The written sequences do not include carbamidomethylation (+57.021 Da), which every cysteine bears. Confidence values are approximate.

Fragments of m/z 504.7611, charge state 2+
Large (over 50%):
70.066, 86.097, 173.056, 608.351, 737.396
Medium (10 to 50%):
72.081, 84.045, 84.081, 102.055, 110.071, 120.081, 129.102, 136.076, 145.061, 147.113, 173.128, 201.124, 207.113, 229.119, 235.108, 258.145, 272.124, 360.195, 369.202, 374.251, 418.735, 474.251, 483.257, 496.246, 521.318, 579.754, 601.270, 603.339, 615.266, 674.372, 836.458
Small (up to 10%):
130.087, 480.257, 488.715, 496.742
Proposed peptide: (+43.01)-EVESFARK
How sure: secure
Close rivals: none
Modified residues: carbamylation on the N-terminus
Molecular formula: C43H69N13O15
Mass error: +4.0 ppm
Taxon: Homo sapiens
Measured neutral mass: 1007.508 Da
Order not shown by the fragments: A6-R7
Assigned peaks: 147.113 y1; 374.251 y3; 521.318 y4; 608.351 y5; 737.396 y6; 369.202 y6(2+); 836.458 y7; 418.735 y7(2+); 173.056 b1; 272.124 b2; 129.102 y1-H2O; 130.087 y1-NH3; 360.195 y6-H2O(2+); 145.061 a1; 496.246 parent-NH3(2+); 201.124 internal VE-CO; 207.113 internal SF-CO; 229.119 internal VE; 235.108 internal SF; 72.081 imm(V); 84.045 imm(E-H2O); 84.081 imm(K-NH3); 102.055 imm(E); 120.081 imm(F)

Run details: The sample analysed here came from Homo sapiens. Recorded for this sample: strain: U2OS; extract: His10-SUMO-2 conjugate purification (denaturing). Proteins were digested with trypsin. Fragmentation | HCD.